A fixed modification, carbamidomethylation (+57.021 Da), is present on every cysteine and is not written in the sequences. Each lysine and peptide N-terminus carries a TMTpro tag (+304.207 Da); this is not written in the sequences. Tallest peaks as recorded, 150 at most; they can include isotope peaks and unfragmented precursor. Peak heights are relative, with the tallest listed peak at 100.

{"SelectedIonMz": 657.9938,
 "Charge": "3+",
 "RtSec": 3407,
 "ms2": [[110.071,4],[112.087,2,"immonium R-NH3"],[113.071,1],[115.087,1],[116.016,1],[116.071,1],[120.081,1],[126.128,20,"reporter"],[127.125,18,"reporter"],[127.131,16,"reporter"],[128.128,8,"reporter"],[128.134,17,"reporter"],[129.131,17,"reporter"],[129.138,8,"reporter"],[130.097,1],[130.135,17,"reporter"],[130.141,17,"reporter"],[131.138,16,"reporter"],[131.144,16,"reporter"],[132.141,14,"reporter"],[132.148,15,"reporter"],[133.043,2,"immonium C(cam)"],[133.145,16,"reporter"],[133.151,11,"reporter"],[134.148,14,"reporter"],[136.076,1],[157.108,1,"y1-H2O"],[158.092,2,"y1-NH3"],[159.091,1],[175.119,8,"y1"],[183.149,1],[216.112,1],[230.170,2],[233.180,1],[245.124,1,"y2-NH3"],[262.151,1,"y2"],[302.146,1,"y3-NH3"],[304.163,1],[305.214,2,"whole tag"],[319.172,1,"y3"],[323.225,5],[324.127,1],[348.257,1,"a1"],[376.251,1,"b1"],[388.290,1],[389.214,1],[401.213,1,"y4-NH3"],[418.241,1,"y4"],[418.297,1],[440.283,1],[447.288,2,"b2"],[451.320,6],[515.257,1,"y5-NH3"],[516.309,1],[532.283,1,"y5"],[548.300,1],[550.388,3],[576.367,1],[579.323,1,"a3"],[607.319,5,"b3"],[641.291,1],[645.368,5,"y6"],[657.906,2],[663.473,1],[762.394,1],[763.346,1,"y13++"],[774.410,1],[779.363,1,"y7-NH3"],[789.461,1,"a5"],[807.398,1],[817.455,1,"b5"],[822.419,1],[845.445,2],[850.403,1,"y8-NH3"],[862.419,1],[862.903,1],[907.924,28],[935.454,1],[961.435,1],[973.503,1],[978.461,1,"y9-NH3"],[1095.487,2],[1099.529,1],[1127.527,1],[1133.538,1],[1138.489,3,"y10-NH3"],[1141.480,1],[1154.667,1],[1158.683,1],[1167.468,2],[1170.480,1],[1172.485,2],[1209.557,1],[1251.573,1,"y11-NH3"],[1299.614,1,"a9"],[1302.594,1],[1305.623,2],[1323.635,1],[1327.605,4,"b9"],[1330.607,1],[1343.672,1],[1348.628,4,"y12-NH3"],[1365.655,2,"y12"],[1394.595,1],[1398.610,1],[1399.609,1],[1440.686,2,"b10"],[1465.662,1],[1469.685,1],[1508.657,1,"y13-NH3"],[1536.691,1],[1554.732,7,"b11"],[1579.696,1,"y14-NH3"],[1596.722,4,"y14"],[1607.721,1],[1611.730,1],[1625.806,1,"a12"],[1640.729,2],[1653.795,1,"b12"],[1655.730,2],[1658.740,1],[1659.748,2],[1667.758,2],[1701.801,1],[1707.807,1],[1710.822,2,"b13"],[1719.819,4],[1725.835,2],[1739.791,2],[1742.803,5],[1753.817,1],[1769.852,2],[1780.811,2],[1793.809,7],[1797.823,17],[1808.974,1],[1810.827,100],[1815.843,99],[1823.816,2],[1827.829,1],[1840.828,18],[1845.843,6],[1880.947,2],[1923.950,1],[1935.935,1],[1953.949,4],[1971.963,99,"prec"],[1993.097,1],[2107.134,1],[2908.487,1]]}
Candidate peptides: {"AACPLCQAELNVGSR and a sodium ion in place of a proton (+21.982 Da), position not fixed by the fragments": "75%"}

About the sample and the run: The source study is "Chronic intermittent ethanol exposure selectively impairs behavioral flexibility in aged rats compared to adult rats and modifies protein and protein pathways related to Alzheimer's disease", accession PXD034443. Organism: Rattus norvegicus. Recorded for this sample: material: hippocampus; time: young adult (8 weeks old at start); tmt mix: ethanol gavage and water gavage rats; fraction: 23. Digestion: trypsin. These spectra were measured on Q Exactive HF.